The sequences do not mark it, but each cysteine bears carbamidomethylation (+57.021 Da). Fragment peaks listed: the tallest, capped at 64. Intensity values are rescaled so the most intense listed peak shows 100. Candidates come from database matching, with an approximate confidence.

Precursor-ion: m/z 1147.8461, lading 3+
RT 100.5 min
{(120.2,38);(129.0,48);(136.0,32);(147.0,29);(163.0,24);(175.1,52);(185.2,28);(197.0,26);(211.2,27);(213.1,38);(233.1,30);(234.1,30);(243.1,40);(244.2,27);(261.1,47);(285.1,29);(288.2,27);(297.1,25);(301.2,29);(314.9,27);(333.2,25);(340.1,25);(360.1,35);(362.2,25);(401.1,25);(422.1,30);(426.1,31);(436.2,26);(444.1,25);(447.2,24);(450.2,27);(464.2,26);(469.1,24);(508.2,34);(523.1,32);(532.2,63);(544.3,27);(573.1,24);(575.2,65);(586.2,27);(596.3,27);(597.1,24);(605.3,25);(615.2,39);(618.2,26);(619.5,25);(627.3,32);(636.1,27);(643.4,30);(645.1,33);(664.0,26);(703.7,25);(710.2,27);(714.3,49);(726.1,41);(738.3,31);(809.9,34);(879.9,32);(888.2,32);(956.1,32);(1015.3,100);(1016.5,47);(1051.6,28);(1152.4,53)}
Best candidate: MEEGQYVVVDNDENEFMLFHPEVDASEIR - 0.90
PTMs: none; Calculated mass: 3440.5177 Da; Precursor mass error: -0.4 ppm; Share of listed intensity explained: 28%; Source protein: Uncharacterized protein (SPN3US_0110, G5DEK3); Taxon: Salmonella phage; Measured neutral mass: 3440.516 Da
Annotated peaks: F immonium at 120.2 | Y immonium at 136.0 | y1 at 175.1 | a2 at 233.1 | b2 at 261.1 | y2 or y5++ at 288.2 | a3 at 362.2 | b4 at 447.2 | y9++ at 508.2 | y5 or b5 at 575.2 | a6 at 710.2 | b6 at 738.3 | y9 or b17++ at 1015.3 | y10 at 1152.4

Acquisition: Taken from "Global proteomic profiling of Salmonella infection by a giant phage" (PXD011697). Sample: Salmonella phage SPN3US. The sample: material: cells; medium: M9CA medium with glucose. The protease here was trypsin. Spectra were acquired on Orbitrap Fusion Lumos. Fragments were measured at unit resolution, so match them within 0.5 m/z.